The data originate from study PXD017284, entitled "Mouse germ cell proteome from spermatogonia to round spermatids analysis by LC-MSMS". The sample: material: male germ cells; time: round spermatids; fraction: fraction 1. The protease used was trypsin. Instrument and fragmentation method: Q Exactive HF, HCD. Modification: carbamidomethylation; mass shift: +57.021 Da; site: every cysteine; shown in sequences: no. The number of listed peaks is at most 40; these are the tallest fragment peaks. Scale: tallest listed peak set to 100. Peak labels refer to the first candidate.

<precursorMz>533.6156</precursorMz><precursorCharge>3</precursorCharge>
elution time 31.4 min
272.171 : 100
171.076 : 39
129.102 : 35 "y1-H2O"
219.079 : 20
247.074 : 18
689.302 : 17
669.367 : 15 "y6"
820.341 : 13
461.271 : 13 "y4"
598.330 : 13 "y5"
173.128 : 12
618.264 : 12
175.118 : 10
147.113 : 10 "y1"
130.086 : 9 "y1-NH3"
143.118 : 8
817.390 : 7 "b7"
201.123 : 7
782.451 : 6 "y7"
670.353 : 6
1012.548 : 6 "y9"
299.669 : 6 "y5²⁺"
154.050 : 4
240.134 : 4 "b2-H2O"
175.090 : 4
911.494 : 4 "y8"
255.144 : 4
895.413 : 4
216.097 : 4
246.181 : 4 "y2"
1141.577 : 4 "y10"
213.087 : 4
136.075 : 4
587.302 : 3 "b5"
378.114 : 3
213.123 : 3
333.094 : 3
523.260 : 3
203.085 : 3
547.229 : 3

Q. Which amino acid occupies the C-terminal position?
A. Lysine, written K.

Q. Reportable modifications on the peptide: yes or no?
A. No reportable modification.

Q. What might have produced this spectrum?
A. KESLETEIAHSQVK
Estimated probability: 0.99

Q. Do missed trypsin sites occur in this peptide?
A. The peptide has 1, after K1.

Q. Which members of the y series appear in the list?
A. y1, y2, y4, y5, y6, y7, y8, y9 and y10.

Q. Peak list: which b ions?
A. b5 and b7.